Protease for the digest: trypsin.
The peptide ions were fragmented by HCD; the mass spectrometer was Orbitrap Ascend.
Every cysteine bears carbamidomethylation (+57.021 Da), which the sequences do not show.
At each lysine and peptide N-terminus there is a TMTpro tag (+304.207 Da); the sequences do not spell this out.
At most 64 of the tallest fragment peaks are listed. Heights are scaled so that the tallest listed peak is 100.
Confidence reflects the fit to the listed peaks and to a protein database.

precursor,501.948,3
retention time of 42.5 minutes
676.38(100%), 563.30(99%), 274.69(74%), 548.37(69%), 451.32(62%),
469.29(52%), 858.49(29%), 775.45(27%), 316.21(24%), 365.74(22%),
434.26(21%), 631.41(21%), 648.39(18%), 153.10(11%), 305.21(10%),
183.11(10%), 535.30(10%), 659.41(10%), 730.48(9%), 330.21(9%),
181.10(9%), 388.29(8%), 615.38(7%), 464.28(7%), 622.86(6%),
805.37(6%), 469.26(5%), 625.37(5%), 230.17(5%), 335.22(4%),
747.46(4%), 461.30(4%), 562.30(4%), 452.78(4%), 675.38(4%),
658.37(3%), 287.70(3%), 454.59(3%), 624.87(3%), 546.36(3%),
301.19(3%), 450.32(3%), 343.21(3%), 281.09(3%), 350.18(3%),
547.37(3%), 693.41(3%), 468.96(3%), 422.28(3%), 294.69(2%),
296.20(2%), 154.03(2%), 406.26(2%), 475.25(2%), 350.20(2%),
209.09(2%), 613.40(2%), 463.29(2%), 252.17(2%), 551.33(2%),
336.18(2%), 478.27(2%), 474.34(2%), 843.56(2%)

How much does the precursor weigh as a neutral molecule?
1502.822 Da; that is (m/z − 1.00728) times 3.

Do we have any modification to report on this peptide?
Yes, phosphorylation on T5.

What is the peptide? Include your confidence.
- EEIVT(+79.97)PK, probability 99%

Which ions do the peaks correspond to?
274.69 = y2(2+), 281.09 = int VT(+79.97), 305.21 = cleaved tag, 316.21 = y3-H3PO4(2+), 365.74 = y4-H3PO4(2+), 406.26 = a1, 422.28 = y5-H3PO4(2+), 434.26 = b1, 451.32 = y1, 469.29 = p-H3PO4(3+), 535.30 = a2, 548.37 = y2, 563.30 = b2, 631.41 = y3-H3PO4, 648.39 = a3, 658.37 = b3-H2O, 676.38 = b3, 730.48 = y4-H3PO4, 747.46 = a4, 775.45 = b4, 843.56 = y5-H3PO4, 858.49 = b5-H3PO4

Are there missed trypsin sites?
None were missed.